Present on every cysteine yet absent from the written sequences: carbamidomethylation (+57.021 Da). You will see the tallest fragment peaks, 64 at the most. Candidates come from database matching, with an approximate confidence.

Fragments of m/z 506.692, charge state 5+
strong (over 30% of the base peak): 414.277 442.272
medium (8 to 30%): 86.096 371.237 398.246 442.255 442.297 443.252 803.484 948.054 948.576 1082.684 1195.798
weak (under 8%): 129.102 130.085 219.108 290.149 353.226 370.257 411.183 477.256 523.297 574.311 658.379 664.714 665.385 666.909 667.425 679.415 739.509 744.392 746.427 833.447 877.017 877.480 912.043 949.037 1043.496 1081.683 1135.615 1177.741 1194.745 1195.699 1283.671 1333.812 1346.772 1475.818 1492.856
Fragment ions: 86.096 Imm-L/I | 129.102 y1-18 | 130.085 y1-17 | 290.149 AAF internal | 353.226 b3-18 | 370.257 y6(2+) | 371.237 b3 | 414.277 a4 | 442.272 b4 | 739.509 y6 | 746.427 y12(2+) | 1081.683 y9 | 1135.615 b20(2+) | 1177.741 y10-17 | 1194.745 y10
Proposed sequence: RLTAPPAAFLCHLDNLLRPLLK (90%)
Modified residues: only the fixed ones; Elemental formula: C116H193N33O28S; Intensity explained: 52%; Bonds covered: 7 of 21; From protein: Non-homologous end-joining factor 1 (NHEJ1, Q9H9Q4); Residues: 64-85; Precursor neutral mass: 2528.424 Da

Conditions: Material from Homo sapiens was analysed. The sample: material: induced pluripotent stem cells; strain: 32R1-P32. Digestion was done with trypsin. The peptides were measured on TripleTOF 5600.